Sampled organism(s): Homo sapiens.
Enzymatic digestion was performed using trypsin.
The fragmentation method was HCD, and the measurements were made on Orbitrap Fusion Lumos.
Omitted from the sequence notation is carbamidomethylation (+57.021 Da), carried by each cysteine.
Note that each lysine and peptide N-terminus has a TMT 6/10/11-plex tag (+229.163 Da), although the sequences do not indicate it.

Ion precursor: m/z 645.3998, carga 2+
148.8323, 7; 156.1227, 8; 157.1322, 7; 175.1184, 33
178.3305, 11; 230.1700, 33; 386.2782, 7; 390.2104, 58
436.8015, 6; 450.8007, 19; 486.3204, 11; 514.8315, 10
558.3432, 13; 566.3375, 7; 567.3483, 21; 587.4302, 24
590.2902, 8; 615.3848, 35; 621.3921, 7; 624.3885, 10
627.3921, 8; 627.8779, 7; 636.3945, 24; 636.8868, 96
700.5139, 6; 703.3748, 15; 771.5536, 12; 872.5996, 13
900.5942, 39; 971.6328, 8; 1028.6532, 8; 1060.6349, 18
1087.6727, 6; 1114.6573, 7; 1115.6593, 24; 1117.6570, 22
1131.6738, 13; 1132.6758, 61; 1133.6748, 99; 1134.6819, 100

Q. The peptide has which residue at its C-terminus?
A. R = arginine.

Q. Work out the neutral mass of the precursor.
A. 1288.785 Da, which is the difference m/z − 1.00728 multiplied by 2.

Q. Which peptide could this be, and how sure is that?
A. {"KIAEAGSR": 0.99}

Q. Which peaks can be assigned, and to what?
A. 175.1184 y1 +R; 390.2104 y4 +AGS; 590.2902 y6 +AE; 703.3748 y7 +I; 587.4302 b1 +K; 700.5139 b2 +I; 771.5536 b3 +A; 900.5942 b4 +E; 450.8007 b4(2+); 971.6328 b5 +A; 486.3204 b5(2+); 1028.6532 b6 +G; 514.8315 b6(2+); 558.3432 b7(2+) +S; 872.5996 a4; 636.3945 precursor-H2O(2+); 636.8868 precursor-NH3(2+); 230.1700 intact tag

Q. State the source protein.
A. Catenin alpha-1 (CTNNA1, P35221), residues 748 to 755; it is shared, with other genes numbering 1.

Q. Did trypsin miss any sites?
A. 1, on the C-terminal side of K1.